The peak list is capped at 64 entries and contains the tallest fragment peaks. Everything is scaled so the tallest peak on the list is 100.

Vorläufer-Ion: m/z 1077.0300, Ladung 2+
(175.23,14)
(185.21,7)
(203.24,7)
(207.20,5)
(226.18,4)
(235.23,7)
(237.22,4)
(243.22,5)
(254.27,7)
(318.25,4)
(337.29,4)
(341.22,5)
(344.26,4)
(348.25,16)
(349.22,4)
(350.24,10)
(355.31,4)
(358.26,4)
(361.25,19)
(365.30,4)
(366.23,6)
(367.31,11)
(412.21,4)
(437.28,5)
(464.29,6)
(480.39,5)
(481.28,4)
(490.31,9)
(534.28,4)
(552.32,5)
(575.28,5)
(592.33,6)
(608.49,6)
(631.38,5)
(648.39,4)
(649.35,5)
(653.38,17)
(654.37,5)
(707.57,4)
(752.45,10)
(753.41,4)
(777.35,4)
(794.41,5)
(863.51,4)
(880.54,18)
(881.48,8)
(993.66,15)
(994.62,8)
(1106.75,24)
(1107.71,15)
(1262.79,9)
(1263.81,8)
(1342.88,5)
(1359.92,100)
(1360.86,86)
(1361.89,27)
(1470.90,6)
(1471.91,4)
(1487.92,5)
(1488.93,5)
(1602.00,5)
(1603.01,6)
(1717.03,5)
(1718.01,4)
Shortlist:
1. TTYADNQPGVLIQVYEGER | secure, 99%
PTMs: none
Monoisotopic mass: 2152.0437 Da
Error: +0.8 ppm
Intensity explained: 76%
Identified fragments:
mz,ion
175.23,y1 or a2
185.21,b2-H2O
203.24,b2
344.26,y3-NH3
348.25,b3-H2O
361.25,y3
366.23,b3
437.28,b4
490.31,y4
534.28,b5-H2O
552.32,b5
648.39,b6-H2O
649.35,b6-NH3
653.38,y5
654.37,y5 iso1
752.45,y6
753.41,y6 iso1
777.35,b7-NH3
794.41,b7
880.54,y7
881.48,y7 iso1
993.66,y8
994.62,y8 iso1
1106.75,y9
1107.71,y9 iso1
1262.79,y11
1263.81,y11 iso1
1342.88,y12-NH3
1359.92,y12
1360.86,y12 iso1
1470.90,y13-NH3
1471.91,y13-NH3 iso1
1487.92,y13
1488.93,y13 iso1
1602.00,y14
1603.01,y14 iso1
1717.03,y15
1718.01,y15 iso1

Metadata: The sample is from Apis mellifera. Recorded for this sample: material: hemocytes; extract: cell-surface tryptic shaving peptides. The peptides result from digestion with trypsin. Acquisition details: instrument Orbitrap Exploris 240, fragmentation HCD. Fragment masses are of low resolution, good to about 0.5 m/z.